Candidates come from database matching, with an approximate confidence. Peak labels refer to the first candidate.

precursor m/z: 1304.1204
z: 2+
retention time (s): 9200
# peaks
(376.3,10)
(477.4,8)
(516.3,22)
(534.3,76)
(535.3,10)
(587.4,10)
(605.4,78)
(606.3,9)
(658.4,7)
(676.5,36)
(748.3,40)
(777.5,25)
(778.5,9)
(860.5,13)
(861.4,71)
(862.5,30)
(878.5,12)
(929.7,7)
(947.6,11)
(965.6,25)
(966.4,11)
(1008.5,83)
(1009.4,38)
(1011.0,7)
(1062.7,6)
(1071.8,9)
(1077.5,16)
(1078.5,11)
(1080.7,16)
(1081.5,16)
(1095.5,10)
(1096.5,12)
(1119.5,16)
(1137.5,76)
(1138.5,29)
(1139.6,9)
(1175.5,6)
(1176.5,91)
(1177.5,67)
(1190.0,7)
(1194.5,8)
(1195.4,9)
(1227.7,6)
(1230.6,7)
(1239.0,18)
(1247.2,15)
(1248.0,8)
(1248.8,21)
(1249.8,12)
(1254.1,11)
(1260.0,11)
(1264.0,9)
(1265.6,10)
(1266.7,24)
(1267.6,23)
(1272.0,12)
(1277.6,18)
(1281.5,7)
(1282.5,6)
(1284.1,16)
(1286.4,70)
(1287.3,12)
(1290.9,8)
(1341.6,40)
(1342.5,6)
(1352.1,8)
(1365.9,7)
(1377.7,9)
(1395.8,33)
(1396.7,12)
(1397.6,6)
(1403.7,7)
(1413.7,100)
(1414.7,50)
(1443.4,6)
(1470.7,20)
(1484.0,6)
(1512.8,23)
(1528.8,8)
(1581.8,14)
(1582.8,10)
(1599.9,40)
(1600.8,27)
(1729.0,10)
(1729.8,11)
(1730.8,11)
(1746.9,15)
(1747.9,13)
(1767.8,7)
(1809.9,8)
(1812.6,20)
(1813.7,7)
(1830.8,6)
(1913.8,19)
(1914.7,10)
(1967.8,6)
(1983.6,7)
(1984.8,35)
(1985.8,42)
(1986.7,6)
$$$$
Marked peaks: 376.3 y_1, 477.4 y_2, 534.3 y_3, 605.4 y_4, 676.5 y_5, 777.5 y_6, 878.5 y_7, 965.6 y_8, 1080.7 y_9, 1137.5 y_10, 1266.7 y_11, 1413.7 y_12, 1512.8 y_13, 1599.9 y_14, 1746.9 y_15, 1190.0 y_21++, 748.3 b_7, 861.4 b_8, 1008.5 b_9, 1095.5 b_10, 1194.5 b_11, 1341.6 b_12, 1470.7 b_13, 1830.8 b_17, 516.3 y_3-H2O, 587.4 y_4-H2O, 658.4 y_5-H2O, 860.5 y_7-H2O, 947.6 y_8-H2O, 1062.7 y_9-H2O, 1119.5 y_10-H2O, 1581.8 y_14-H2O, 1077.5 b_10-H2O, 1176.5 b_11-H2O, 1913.8 b_18-H2O, 1984.8 b_19-H2O, 535.3 y_3 isotope, 606.3 y_4 isotope, 778.5 y_6 isotope, 862.5 b_8 isotope, 966.4 y_8 isotope, 1009.4 b_9 isotope, 1078.5 b_10-H2O isotope, 1138.5 y_10 isotope, 1177.5 b_11-H2O isotope, 1267.6 y_11 isotope, 1342.5 b_12 isotope, 1414.7 y_12 isotope, 1600.8 y_14 isotope, 1747.9 y_15 isotope, 1914.7 b_18-H2O isotope, 1985.8 b_19-H2O isotope
Candidates: {"[Acetyl]-ADAFGDELFSVFEGDSTTAAGTK[TMT6plex]": "high, 99%"}
Modifications: acetylation on the N-terminus and a TMT 6/10/11-plex tag on K23; Calculated mass: 2606.2227 Da; Error: +1.4 ppm; Bond coverage: 17 of 22; Protein: Exosome RNA helicase MTR4 (MTREX, P42285); Protein positions: 2-24; Order not shown by the fragments: A1-D2, A3-E7

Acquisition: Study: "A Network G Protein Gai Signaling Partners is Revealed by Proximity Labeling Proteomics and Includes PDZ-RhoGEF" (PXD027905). Sample: Homo sapiens. Digested with trypsin. Instrument: Orbitrap Fusion, CID. Fragment tolerance: 0.5 m/z.